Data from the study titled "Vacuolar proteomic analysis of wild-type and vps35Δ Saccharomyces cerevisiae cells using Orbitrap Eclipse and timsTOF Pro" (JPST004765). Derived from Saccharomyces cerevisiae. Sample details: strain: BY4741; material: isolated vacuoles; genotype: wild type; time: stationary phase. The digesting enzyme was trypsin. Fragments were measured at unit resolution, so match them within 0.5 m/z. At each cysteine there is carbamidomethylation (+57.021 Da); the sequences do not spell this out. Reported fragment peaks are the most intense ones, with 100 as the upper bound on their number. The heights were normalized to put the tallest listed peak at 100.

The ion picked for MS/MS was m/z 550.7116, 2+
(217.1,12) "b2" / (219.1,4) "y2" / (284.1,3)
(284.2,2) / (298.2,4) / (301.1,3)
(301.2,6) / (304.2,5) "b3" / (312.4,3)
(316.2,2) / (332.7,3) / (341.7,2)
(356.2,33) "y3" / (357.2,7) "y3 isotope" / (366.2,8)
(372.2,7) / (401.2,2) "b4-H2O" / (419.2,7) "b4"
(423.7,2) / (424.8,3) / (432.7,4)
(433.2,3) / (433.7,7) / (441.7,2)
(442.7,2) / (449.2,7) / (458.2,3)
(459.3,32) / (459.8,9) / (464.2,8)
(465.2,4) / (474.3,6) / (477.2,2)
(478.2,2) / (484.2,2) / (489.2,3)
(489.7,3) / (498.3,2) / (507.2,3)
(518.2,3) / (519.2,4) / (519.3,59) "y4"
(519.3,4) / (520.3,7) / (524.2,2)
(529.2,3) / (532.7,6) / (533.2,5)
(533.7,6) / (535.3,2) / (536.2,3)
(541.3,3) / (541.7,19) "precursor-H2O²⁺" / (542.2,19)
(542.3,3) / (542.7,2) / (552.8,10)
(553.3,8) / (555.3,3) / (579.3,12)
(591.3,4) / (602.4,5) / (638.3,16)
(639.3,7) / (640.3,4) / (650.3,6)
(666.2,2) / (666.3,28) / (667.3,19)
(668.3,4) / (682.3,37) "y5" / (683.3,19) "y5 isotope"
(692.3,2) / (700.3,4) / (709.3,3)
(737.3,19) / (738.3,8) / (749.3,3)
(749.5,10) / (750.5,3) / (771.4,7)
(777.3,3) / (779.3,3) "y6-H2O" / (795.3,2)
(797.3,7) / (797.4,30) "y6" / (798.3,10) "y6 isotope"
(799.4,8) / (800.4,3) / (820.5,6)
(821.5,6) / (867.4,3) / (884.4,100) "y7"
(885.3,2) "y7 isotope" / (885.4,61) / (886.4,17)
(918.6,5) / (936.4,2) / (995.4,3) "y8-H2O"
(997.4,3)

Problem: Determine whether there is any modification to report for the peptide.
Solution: The answer is no.

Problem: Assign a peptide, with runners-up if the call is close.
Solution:
1) SESDYYHAE (prob. 0.99)

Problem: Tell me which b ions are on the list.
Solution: b2, b3 and b4.

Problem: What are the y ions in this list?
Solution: y2, y3, y4, y5, y6 and y7.

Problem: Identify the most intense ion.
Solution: The signal at m/z 884.4 corresponds to y7, namely the last 7 residues (SDYYHAE), charge 1+.

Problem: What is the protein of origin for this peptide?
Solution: Protein CCC1 (CCC1, P47818), residues 156 to 164.